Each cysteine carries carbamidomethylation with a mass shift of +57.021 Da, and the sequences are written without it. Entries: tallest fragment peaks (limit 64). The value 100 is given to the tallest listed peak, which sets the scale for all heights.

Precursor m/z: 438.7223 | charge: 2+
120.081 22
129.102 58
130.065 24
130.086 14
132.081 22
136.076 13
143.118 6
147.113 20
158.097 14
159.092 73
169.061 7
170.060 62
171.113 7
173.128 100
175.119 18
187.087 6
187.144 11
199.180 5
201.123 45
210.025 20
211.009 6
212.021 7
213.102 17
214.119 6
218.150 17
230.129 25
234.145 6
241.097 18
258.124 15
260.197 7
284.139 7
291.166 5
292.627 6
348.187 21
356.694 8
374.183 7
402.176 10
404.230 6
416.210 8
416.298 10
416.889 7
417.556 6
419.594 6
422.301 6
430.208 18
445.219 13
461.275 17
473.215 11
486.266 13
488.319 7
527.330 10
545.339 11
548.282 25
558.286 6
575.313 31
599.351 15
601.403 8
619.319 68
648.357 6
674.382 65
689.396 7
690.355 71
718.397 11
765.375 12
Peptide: WAASGWAK
Posterior probability: 99%
Alternative assignments: none close
Modifications: none
Molecular formula: C42H57N11O10
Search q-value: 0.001
Source protein: Large ribosomal subunit protein eL14 (RPL14, A0A1D8PFL9)
Position in protein: 87-94
Taxon: Candida albicans
Precursor neutral mass: 875.430 Da
Order taken from the database: S4-G5
Ion assignments: 129.102 -> y1-H2O; 130.086 -> y1-NH3; 147.113 -> y1; 159.092 -> W immonium; 201.123 -> y2-NH3; 218.150 -> y2; 230.129 -> a2; 258.124 -> b2; 402.176 -> int ASGW; 404.230 -> y3; 430.208 -> parent-NH3^2+; 445.219 -> a5; 473.215 -> b5; 548.282 -> y5; 619.319 -> y6; 690.355 -> y7

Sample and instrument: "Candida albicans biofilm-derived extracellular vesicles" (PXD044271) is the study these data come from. The sample was prepared from Candida albicans. Biofilm EVs (20 µg protein) lysed in SDS with sonication, TCA precipitated, SP3 bead cleanup, DTT/IAA, Trypsin/Lys-C digestion; nanoLC (PepMap C18) coupled to Q Exactive, data-dependent MS/MS, Mascot search against Swiss-Prot Fungi. Recorded for this sample: strain: SC5314; material: biofilm-derived extracellular vesicles; medium: RPMI 1640 with HEPES; time: 48 h biofilm growth. Protease used: trypsin. Instrument = Q Exactive HF.